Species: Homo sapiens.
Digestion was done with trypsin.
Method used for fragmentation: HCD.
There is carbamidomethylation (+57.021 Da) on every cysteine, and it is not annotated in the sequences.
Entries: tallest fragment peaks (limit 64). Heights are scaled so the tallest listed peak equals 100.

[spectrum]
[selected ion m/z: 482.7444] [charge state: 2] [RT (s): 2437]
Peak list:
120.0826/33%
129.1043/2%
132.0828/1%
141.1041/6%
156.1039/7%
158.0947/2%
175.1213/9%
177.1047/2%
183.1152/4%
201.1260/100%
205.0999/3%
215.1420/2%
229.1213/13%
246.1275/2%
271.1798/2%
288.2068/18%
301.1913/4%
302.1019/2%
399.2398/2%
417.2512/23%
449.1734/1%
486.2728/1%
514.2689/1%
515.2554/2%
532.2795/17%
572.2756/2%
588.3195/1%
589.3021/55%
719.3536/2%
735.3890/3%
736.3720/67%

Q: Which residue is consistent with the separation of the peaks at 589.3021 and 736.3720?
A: Measured gap 147.0699 versus residue mass 147.0684: a match to phenylalanine (F).

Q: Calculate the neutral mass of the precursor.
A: Take the m/z, subtract 1.00728, multiply what remains by 2, and you get 963.474 Da.

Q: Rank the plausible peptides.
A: DIFGN[+0.9840]EIR (99%)

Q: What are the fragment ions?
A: 120.0826 = immonium F | 158.0947 = y1-NH3 | 175.1213 = y1 | 177.1047 = int. FG-CO | 201.1260 = a2 | 205.0999 = int. FG | 229.1213 = b2 | 271.1798 = y2-NH3 | 288.2068 = y2 | 302.1019 = int. GN[+0.9840]E | 399.2398 = y3-H2O | 417.2512 = y3 | 449.1734 = int. FGN[+0.9840]E | 514.2689 = y4-H2O | 515.2554 = y4-NH3 | 532.2795 = y4 | 572.2756 = y5-NH3 | 589.3021 = y5 | 736.3720 = y6

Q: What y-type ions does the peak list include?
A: y1, y2, y3, y4, y5 and y6.

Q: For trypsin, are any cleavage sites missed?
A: None present.